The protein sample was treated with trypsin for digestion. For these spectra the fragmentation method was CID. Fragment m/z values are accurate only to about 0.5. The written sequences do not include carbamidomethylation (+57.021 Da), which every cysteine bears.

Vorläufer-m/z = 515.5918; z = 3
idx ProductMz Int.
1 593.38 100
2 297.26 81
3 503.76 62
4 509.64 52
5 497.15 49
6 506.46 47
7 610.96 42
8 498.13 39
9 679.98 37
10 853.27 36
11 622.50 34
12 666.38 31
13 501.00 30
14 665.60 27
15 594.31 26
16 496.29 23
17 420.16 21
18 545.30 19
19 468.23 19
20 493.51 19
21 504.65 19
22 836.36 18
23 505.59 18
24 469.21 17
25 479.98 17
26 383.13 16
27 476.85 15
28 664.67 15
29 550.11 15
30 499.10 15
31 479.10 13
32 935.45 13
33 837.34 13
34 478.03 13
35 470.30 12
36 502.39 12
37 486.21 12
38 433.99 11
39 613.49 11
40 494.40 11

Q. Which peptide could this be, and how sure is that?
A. WDEQFFVPLAHR
Reliability: confident, 99%

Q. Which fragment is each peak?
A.
y5(2+): 297.26
y3: 383.13
y7(2+): 420.16
b7(2+): 476.85
y4: 496.29
prec-18(3+): 509.64
y5: 593.38
y5 iso1: 594.31
y10-18(2+): 613.49
y10(2+): 622.50
y11(2+): 679.98
b6: 853.27